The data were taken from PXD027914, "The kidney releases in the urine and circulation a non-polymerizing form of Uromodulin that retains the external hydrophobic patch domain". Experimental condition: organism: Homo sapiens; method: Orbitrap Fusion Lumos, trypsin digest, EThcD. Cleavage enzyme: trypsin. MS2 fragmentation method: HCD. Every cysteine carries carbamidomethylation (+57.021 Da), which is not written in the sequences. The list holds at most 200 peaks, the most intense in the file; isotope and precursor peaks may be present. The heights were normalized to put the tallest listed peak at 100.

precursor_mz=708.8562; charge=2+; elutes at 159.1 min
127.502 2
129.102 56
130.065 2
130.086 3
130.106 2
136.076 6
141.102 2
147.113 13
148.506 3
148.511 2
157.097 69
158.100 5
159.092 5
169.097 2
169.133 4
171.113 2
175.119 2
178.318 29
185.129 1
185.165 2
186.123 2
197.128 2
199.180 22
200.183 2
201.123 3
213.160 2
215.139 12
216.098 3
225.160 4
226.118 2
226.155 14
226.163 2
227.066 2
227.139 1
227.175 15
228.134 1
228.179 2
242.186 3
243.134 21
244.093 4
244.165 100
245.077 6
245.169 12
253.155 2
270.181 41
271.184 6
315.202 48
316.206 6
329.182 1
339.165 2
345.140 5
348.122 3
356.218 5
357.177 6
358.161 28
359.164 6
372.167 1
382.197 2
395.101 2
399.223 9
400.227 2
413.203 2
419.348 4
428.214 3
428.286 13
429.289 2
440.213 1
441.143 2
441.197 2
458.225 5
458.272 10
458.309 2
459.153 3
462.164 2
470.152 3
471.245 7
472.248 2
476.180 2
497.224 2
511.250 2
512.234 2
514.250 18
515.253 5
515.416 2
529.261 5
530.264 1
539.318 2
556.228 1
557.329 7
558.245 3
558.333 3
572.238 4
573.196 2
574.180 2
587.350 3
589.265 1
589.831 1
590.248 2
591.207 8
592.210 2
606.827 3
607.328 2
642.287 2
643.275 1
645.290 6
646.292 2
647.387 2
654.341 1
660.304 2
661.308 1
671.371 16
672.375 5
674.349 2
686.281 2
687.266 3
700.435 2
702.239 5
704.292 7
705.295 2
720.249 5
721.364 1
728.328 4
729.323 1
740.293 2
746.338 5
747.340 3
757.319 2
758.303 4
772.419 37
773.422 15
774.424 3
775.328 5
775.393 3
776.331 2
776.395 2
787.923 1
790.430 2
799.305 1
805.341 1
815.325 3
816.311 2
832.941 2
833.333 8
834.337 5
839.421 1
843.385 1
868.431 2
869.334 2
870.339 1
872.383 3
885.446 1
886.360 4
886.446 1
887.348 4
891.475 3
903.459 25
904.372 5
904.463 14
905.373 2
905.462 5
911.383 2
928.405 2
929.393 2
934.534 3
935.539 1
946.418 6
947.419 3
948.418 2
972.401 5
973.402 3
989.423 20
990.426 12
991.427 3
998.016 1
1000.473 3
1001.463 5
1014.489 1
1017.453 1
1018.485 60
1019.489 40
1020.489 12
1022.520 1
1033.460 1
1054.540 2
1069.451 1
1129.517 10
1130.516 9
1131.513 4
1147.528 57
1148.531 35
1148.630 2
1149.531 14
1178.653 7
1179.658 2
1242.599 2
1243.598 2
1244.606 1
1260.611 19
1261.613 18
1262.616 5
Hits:
1. (carb)-LLEDMTNELAPK - 80%
Precursor neutral mass: 1415.698 Da
Peak labels: y1 +K (147.113), y2 +P (244.165), y3 +A (315.202), y4 +L (428.286), y5 +E (557.329), y6 +N (671.371), y7 +T (772.419), y8 +M (903.459), y9 +D (1018.485), y10 +E (1147.528), y11 +L (1260.611), b1 +(carb)-L (157.097), b2 +L (270.181), b3 +E (399.223), b4 +D (514.250), b5 +M (645.290), b6 +T (746.338), b8 +NE (989.423), y1-17 (130.086), y2-18 (226.155), y2-17 (227.139), y5-18 (539.318), y6-17 (654.341), y8-18 (885.446), y9-18 (1000.473), y9-17 (1001.463), y10-18 (1129.517), y11-18 (1242.599), b6-18 (728.328), b8-17 (972.401), a1 (129.102), a2 (242.186), internal-AP-28 (141.102), internal-AP (169.097), internal-LA (185.129), internal-LE-28 (215.139), internal-TN (216.098), internal-ED-18 (227.066), internal-LE (243.134), internal-NE (244.093), internal-ED (245.077), internal-NEL-18 (339.165), internal-TNE (345.140), internal-DMT (348.122), internal-NEL (357.177), internal-LED (358.161), internal-NELA (428.214), internal-TNEL (458.225), internal-DMTN (462.164), internal-MTNE (476.180), a1 iso1 (130.106), b1 iso1 (158.100), y2 iso1 (245.169), b2 iso1 (271.184), y3 iso1 (316.206), internal-LED iso1 (359.164), b3 iso1 (400.227), y4 iso1 (429.289), b4 iso1 (515.253), y5 iso1 (558.333), b5 iso1 (646.292), y6 iso1 (672.375), b6 iso1 (747.340), y7 iso1 (773.422), y7 iso2 (774.424), y8-18 iso1 (886.446), y8 iso1 (904.463), y8 iso2 (905.462), b8-17 iso1 (973.402), b8 iso1 (990.426), b8 iso2 (991.427), y9 iso1 (1019.489), y9 iso2 (1020.489), y10-18 iso1 (1130.516), y10-18 iso2 (1131.513), y10 iso1 (1148.531), y10 iso2 (1149.531), y11-18 iso1 (1243.598), y11-18 iso2 (1244.606), y11 iso1 (1261.613), y11 iso2 (1262.616)